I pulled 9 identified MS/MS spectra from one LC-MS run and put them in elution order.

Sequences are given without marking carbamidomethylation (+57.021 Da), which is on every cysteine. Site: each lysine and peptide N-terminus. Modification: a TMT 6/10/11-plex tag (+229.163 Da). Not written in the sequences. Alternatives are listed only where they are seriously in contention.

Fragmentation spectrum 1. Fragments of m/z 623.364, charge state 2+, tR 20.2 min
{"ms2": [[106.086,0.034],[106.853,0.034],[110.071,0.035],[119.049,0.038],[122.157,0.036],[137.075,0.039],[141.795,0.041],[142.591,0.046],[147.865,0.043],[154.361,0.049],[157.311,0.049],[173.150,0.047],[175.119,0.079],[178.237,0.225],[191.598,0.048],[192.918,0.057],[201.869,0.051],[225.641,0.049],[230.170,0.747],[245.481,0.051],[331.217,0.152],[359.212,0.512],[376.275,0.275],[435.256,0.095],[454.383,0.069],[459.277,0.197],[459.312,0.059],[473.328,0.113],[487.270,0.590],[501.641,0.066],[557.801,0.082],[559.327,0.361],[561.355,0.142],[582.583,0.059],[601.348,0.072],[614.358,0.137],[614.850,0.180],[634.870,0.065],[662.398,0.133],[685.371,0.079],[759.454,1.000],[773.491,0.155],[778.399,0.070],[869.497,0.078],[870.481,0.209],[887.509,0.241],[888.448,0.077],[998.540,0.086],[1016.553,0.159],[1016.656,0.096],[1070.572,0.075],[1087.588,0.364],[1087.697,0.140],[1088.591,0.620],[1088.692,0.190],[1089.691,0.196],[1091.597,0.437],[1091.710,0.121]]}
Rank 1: EQPTGQK
Assignment confidence: 90%
Peak labels: 230.17 [intact tag], 331.22 [a1], 359.21 [b1], 376.28 [y1], 435.26 [y6-18^2+], 459.28 [a2], 487.27 [b2], 561.36 [y3], 614.36 [precursor-18^2+], 614.85 [precursor-17^2+], 662.40 [y4], 685.37 [b4], 759.45 [y5], 869.50 [y6-18], 870.48 [y6-17], 887.51 [y6]

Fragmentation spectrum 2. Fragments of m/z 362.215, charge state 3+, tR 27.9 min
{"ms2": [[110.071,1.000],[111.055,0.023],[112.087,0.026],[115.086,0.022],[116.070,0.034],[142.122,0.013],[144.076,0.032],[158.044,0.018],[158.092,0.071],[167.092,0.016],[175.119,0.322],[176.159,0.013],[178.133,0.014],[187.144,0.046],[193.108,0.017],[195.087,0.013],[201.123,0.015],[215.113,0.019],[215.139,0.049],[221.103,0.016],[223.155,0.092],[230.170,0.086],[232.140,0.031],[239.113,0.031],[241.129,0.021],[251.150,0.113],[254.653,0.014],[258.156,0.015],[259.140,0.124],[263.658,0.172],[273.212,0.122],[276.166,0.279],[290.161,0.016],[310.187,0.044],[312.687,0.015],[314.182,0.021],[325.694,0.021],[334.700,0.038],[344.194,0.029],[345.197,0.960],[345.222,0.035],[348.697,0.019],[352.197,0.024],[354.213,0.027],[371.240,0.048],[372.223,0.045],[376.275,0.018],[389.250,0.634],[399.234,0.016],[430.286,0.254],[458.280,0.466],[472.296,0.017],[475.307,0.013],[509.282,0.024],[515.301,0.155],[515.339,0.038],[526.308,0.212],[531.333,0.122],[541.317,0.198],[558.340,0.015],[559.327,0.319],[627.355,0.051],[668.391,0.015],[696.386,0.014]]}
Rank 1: DLTHLTR
Assignment confidence: 99%
Peak labels: 110.07 [immonium H], 112.09 [immonium R-17], 158.09 [y1-17], 175.12 [y1], 187.14 [int(LT-28)], 215.14 [int(LT)], 221.10 [int(TH-18)], 223.16 [int(HL-28)], 230.17 [intact tag], 239.11 [int(TH)], 251.15 [int(HL)], 254.65 [y4-18^2+], 258.16 [y2-18], 259.14 [y2-17], 263.66 [y4^2+], 276.17 [y2], 314.18 [y5^2+], 345.20 [b1], 348.70 [b4^2+], 352.20 [int(LTH)], 371.24 [y3-18], 372.22 [y3-17], 389.25 [y3], 430.29 [a2], 458.28 [b2], 509.28 [y4-17], 526.31 [y4], 531.33 [a3], 541.32 [b3-18], 559.33 [b3], 627.36 [y5], 668.39 [a4], 696.39 [b4]

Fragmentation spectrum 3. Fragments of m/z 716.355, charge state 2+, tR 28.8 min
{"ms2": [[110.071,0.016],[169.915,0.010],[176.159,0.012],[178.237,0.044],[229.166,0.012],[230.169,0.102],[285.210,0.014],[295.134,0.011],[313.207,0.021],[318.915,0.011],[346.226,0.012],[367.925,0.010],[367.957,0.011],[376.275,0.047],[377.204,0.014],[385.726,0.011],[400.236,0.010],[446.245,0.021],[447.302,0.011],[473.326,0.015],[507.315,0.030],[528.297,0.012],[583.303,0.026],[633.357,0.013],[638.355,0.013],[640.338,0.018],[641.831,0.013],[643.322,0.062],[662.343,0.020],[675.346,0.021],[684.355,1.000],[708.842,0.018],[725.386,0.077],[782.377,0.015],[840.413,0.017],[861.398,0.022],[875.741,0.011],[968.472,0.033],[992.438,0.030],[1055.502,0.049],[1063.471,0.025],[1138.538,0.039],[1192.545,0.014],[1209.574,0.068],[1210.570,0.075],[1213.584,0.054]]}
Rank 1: M(ox)SQDSMMK
Assignment confidence: 90%
Peak labels: 230.17 [intact tag], 376.28 [y1], 377.20 [b1], 400.24 [b2-64], 507.32 [y2], 528.30 [b3-64], 638.36 [y3], 643.32 [b4-64], 684.36 [precursor-64^2+], 725.39 [y4], 840.41 [y5], 861.40 [b6-64], 968.47 [y6], 992.44 [b7-64], 1055.50 [y7]

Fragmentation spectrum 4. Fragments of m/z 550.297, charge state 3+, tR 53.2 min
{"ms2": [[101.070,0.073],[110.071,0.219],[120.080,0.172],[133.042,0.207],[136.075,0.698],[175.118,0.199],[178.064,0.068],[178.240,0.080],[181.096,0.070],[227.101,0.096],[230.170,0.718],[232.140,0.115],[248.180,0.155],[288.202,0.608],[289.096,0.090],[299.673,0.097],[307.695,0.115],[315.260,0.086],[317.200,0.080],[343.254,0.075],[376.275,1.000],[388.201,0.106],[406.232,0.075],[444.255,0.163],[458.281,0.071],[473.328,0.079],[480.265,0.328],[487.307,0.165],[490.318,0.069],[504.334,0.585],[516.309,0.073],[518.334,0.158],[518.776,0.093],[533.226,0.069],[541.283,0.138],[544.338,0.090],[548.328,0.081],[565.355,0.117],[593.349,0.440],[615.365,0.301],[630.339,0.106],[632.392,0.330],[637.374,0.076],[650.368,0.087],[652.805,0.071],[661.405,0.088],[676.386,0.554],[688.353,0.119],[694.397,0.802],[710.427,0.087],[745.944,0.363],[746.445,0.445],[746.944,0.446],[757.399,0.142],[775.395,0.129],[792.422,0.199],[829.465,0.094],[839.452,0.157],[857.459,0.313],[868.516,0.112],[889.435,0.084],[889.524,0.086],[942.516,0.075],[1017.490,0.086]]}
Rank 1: SYLTYCQQK
Assignment confidence: 99%
Peak labels: 101.07 [immonium Q], 133.04 [immonium C(cam)], 136.08 [immonium Y], 230.17 [intact tag], 289.10 [int(CQ)], 317.20 [b1], 376.28 [y1], 388.20 [y4-17^2+], 480.27 [b2], 487.31 [y2-17], 504.33 [y2], 565.36 [a3], 593.35 [b3], 615.37 [y3-17], 632.39 [y3], 676.39 [b4-18], 694.40 [b4], 775.40 [y4-17], 792.42 [y4], 829.47 [a5], 839.45 [b5-18], 857.46 [b5], 1017.49 [b6]

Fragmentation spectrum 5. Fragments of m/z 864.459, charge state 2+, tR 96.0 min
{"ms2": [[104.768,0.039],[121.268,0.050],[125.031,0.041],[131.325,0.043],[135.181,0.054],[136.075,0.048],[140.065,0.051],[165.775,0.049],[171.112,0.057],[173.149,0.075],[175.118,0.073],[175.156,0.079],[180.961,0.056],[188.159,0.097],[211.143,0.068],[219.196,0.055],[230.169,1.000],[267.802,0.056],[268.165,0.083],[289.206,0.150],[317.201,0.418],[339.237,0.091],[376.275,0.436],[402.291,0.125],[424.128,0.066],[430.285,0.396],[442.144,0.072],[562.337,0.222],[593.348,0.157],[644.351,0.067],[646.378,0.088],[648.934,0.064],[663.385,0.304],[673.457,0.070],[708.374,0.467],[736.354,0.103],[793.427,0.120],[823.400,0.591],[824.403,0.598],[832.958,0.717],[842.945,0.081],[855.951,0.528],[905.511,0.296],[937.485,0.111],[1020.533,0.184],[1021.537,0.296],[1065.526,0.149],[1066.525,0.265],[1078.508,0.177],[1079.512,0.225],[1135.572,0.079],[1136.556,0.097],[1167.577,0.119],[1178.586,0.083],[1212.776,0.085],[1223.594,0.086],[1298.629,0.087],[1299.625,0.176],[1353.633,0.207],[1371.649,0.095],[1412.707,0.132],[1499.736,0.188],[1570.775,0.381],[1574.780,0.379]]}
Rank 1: SLYDDIETGEK
Assignment confidence: 99%
Peak labels: 136.08 [immonium Y], 230.17 [intact tag], 289.21 [a1], 317.20 [b1], 376.28 [y1], 402.29 [a2], 430.29 [b2], 562.34 [y3], 593.35 [b3], 663.39 [y4], 708.37 [b4], 823.40 [b5], 824.40 [b5 M+1], 855.95 [precursor-17^2+], 905.51 [y6], 1020.53 [y7], 1065.53 [b7], 1135.57 [y8], 1223.59 [b9], 1298.63 [y9]

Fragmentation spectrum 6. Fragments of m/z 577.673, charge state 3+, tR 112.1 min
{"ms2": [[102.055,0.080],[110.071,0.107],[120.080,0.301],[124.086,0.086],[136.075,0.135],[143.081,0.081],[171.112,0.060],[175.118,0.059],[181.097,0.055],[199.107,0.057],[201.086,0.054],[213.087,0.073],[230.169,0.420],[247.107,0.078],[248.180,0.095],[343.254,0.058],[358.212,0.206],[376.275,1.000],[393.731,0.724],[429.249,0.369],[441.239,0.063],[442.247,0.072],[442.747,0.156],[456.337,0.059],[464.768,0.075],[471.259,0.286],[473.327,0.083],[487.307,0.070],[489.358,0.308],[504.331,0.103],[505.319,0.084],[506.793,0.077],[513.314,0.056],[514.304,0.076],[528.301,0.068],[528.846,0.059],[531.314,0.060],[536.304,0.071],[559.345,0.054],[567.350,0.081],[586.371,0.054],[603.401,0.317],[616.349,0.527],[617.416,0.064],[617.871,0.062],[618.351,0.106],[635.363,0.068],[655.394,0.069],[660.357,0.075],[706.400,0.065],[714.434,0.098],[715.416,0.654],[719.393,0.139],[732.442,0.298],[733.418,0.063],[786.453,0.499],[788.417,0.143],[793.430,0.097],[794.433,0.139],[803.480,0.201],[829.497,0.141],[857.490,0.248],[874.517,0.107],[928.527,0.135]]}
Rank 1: ASIDVAAAAENIK
Assignment confidence: 99%
Peak labels: 102.06 [immonium E], 143.08 [int(AA)], 171.11 [int(VA)], 201.09 [int(AE)], 230.17 [intact tag], 358.21 [y4-17^2+], 376.28 [y1], 393.73 [y5-17^2+], 429.25 [y6-17^2+], 464.77 [y7-17^2+], 473.33 [a3], 489.36 [y2], 586.37 [y3-17], 603.40 [y3], 616.35 [b4], 714.43 [y4-18], 715.42 [b5], 732.44 [y4], 786.45 [b6], 803.48 [y5], 829.50 [a7], 857.49 [b7], 874.52 [y6], 928.53 [b8]

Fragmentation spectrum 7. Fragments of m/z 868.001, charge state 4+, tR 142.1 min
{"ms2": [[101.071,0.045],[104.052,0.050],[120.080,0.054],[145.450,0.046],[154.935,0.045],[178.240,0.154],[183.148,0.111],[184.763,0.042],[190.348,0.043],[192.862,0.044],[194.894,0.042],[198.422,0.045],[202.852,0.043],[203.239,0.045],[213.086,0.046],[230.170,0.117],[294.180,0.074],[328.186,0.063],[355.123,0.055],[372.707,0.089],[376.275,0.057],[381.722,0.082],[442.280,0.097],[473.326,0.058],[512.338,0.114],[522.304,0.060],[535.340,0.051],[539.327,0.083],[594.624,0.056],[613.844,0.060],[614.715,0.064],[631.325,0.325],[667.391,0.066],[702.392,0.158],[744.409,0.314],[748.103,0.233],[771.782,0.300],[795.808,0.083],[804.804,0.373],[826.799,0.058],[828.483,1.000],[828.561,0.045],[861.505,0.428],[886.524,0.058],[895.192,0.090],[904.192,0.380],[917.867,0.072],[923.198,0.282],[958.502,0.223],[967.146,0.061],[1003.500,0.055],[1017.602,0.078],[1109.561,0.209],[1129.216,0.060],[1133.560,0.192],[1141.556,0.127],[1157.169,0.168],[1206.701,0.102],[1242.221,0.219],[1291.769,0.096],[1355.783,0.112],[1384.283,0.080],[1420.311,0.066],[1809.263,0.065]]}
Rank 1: AAYQVAALPKGSRVEIEAVAVQGPLTTASL
Assignment confidence: 90%
Peak labels: 101.07 [immonium Q], 230.17 [intact tag], 512.34 [int(PKG)], 667.39 [b15^3+], 748.10 [b17^3+], 771.78 [b18^3+], 804.80 [b19^3+], 828.48 [b20^3+], 861.51 [b21^3+], 886.52 [b13^2+], 904.19 [b22^3+], 923.20 [b23^3+], 1157.17 [b18^2+], 1206.70 [b19^2+], 1242.22 [b20^2+], 1355.78 [b22^2+], 1384.28 [b23^2+]

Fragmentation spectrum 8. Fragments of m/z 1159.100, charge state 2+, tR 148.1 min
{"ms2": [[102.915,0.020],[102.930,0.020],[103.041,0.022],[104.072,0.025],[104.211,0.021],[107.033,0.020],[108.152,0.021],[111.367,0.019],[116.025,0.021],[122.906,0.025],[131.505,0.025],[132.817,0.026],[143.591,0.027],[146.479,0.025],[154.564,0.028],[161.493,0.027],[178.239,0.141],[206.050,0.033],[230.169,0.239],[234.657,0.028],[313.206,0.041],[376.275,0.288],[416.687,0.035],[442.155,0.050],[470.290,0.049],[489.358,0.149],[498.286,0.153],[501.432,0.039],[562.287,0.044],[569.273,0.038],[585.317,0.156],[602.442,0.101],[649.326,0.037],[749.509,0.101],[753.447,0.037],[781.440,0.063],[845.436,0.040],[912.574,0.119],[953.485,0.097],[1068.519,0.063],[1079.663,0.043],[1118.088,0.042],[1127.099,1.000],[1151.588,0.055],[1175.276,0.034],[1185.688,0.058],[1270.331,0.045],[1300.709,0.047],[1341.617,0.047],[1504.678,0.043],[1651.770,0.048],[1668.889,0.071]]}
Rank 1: M(ox)GQSPVGDDCLYFLLK
Assignment confidence: 99%
Peak labels: 230.17 [intact tag], 376.28 [y1], 489.36 [y2], 498.29 [b3-64], 562.29 [b3], 585.32 [b4-64], 602.44 [y3], 749.51 [y4], 781.44 [b6-64], 845.44 [b6], 912.57 [y5], 953.49 [b8-64], 1068.52 [b9-64], 1127.10 [precursor-64^2+], 1185.69 [y7], 1300.71 [y8], 1668.89 [y12]

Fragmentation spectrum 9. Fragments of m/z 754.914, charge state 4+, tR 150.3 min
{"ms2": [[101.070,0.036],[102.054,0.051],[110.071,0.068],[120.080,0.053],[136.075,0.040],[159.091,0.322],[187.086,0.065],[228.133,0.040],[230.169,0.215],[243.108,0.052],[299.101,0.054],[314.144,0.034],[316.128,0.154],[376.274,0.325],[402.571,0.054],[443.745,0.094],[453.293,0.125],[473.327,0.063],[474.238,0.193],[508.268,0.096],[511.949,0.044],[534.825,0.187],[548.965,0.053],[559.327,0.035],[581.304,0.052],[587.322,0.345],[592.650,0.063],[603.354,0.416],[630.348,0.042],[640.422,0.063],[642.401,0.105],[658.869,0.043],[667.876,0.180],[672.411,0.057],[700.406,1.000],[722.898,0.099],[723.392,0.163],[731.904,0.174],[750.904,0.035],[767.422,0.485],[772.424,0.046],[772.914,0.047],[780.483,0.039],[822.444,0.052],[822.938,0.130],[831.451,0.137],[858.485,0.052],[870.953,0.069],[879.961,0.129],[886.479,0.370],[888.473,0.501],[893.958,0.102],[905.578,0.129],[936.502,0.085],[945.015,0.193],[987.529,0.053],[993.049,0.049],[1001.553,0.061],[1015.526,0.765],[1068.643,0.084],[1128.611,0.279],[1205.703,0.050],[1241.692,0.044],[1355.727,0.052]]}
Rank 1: EDLIWELLNQAQEHYGKDK
Assignment confidence: 99%
Peak labels: 101.07 [immonium Q], 102.05 [immonium E], 110.07 [immonium H], 136.08 [immonium Y], 159.09 [immonium W], 228.13 [int(LN)], 230.17 [intact tag], 243.11 [int(NQ)], 314.14 [int(NQA)], 316.13 [int(WE)], 376.27 [y1], 402.57 [y6^3+], 453.29 [y4^2+], 474.24 [b2], 511.95 [y9^3+], 534.83 [y5^2+], 559.33 [a3], 587.32 [b3], 592.65 [y11^3+], 603.35 [y6^2+], 630.35 [y12^3+], 658.87 [y7-18^2+], 667.88 [y7^2+], 672.41 [a4], 700.41 [b4], 722.90 [y8-18^2+], 723.39 [y8-17^2+], 731.90 [y8^2+], 767.42 [y9^2+], 822.44 [y10-18^2+], 822.94 [y10-17^2+], 831.45 [y10^2+], 858.49 [a5], 879.96 [y11-17^2+], 886.48 [b5], 888.47 [y11^2+], 905.58 [y4], 936.50 [y12-17^2+], 945.02 [y12^2+], 987.53 [a6], 993.05 [y13-17^2+], 1001.55 [y13^2+], 1015.53 [b6], 1068.64 [y5], 1128.61 [b7], 1205.70 [y6], 1241.69 [b8], 1355.73 [b9]

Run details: The sample was taken from Felis catus. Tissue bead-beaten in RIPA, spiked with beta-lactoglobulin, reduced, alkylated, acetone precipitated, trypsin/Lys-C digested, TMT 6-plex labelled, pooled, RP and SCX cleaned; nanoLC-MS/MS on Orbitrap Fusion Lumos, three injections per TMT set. Conditions of this sample: material: kidney cortex. Peptides were generated by digestion with trypsin. The instrument was Orbitrap Fusion Lumos.